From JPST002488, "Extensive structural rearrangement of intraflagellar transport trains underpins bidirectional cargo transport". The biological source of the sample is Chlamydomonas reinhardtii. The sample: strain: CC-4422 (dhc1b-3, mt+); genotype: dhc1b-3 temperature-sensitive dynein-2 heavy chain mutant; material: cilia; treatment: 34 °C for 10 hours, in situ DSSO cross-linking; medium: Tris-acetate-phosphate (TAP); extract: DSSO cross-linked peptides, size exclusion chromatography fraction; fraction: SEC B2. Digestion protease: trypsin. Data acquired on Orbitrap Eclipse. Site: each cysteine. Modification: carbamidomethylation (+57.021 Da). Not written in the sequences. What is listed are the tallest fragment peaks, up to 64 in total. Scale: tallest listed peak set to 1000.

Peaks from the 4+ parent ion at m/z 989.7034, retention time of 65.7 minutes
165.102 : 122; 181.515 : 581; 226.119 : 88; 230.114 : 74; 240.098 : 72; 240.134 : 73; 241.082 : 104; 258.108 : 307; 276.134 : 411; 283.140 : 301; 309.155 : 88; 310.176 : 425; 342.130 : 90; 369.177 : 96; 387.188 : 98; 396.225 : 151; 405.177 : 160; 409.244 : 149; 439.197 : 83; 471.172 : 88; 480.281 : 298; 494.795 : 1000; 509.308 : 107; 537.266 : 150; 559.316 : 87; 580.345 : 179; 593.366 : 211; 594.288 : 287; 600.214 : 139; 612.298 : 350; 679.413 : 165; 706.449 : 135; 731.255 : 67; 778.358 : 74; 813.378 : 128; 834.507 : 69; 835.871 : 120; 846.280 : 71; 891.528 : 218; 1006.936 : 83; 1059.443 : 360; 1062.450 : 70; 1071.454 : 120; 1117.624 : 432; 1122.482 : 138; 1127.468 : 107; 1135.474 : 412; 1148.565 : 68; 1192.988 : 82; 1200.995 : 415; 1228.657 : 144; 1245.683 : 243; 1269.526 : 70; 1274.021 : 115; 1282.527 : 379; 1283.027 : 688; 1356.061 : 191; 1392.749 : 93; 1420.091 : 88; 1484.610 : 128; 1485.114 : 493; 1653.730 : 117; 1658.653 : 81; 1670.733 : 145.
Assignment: EKEPQPPNLDFEMDPEDEEMYFQEPGQLLAVYK - 99%
Mods: none
Calculated monoisotopic mass: 3954.7856 Da
Precursor mass error: -0.3 ppm
Matched intensity: 77%
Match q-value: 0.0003
Protein: Cilia- and flagella-associated protein 100 (FAP100, A8I4E9)
Taxon: Chlamydomonas reinhardtii
Order not fixed by the main ion series: E1-E3, P4-Q5, P6-D10, F11-M13, P15-E19, Y32-K33
Fragment annotation:
226.119 → internal PQ
230.114 → internal QE-CO
240.098 → internal QE-H2O
240.134 → b2-H2O
258.108 → internal QE
276.134 → internal FQ
283.140 → internal PGQ
309.155 → internal PPN
310.176 → y2
342.130 → internal DPE
369.177 → b3-H2O
387.188 → b3
396.225 → internal PGQL
405.177 → internal FQE
409.244 → y3
439.197 → internal YFQ
471.172 → internal PEDE
480.281 → y4
494.795 → y9 2+
509.308 → internal PGQLL
537.266 → internal PPNLD
559.316 → y10 2+
580.345 → internal PGQLLA
593.366 → y5
594.288 → b5-H2O
600.214 → internal PEDEE
612.298 → b5
706.449 → y6
731.255 → internal PEDEEM
778.358 → b13 2+
834.507 → y7
835.871 → b14 2+
891.528 → y8
1117.624 → y10
1135.474 → b19 2+
1148.565 → b10
1200.995 → b20 2+
1228.657 → y11-NH3
1245.683 → y11
1274.021 → b21-NH3 2+
1282.527 → b21 2+
1283.027 → b21 2+ M+1
1356.061 → b22 2+
1392.749 → y12
1420.091 → b23 2+
1484.610 → b24 2+
1670.733 → b14